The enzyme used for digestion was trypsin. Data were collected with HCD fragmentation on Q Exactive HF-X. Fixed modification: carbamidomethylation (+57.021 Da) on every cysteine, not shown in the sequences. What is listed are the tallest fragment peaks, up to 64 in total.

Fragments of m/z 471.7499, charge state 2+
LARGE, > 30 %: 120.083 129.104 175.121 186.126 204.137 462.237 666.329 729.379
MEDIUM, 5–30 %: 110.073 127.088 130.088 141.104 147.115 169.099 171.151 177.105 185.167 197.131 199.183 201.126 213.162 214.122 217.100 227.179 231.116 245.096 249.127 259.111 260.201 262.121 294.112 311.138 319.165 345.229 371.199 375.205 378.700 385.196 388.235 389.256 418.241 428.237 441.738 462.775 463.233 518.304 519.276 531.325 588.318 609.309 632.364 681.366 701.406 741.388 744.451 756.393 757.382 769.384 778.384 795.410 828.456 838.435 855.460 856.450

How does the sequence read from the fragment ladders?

Converting the precursor at m/z 471.7499 (2+) to neutral mass gives 941.485 Da.

y ladder, starting at 19.018 for water plus a proton, read from the C-terminus:
y1 175.121: +156.103 = R
y3 388.235: +213.114 = a mass that would fit G + R, or N + V
y4 519.276: +131.041 = M
y5 632.364: +113.088 = L/I
y6 729.379: +97.015 = N(-17.03)
y7 828.456: +99.077 = V
End of the y ladder to MH+: 114.04 = N

b series from the N-terminal end, starting value H+ (1.007):
b2 214.122: +213.115 = a mass that would fit G + R, or N + V
b3 311.138: +97.016 = N(-17.03)

Combined: NVN(-nh3)LM[213.114 Da]R. These steps give only the mass of each gap. Each L may be isoleucine.

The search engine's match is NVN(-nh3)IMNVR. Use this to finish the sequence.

NV weighs 213.111, for the gap of 213.114.
The whole peptide comes to 941.475 Da, against 941.485 measured.

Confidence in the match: probable
Assigned peaks: [(175.12, "y1+"), (186.13, "a2+"), (214.12, "b2+"), (294.11, "b3-NH3+"), (311.14, "b3+"), (388.24, "y3+"), (463.23, "precursor-NH3++"), (519.28, "y4+"), (632.36, "y5+"), (729.38, "y6+"), (828.46, "y7+")]